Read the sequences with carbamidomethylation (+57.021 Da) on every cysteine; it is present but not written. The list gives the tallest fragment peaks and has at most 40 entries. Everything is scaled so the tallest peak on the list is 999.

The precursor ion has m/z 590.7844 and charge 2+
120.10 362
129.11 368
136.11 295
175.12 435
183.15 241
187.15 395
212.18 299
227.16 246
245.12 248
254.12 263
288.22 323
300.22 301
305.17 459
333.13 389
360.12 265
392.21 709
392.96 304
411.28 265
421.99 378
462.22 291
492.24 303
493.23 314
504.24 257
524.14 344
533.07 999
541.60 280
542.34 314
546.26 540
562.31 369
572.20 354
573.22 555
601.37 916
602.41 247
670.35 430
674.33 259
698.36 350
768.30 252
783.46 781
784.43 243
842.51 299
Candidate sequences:
- EGILS(ph)PSELR (confidence 99%)
PTMs: phosphorylation on S5; Theoretical neutral mass: 1179.5537 Da; Error: +0.5 ppm; Protein match: Rho guanine nucleotide exchange factor 12 (ARHGEF12, Q9NZN5); Organism: Homo sapiens
Peak identities: 175.12 (y1) | 187.15 (b2) | 288.22 (y2) | 300.22 (b3) | 392.21 (y7-H3PO4 2+) | 504.24 (y4) | 562.31 (b5-H2O) | 601.37 (y5) | 602.41 (y5 13C) | 670.35 (y6-H3PO4) | 768.30 (y6) | 783.46 (y7-H3PO4) | 784.43 (y7-H3PO4 13C)

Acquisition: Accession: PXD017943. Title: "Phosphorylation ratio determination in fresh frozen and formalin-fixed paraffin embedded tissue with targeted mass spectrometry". The sample was taken from Homo sapiens. Recorded for this sample: material: fresh frozen brain tissue; clinical group: normal brain. Instrument of acquisition: Orbitrap Fusion Lumos. Expect fragment mass errors of up to 0.5 m/z.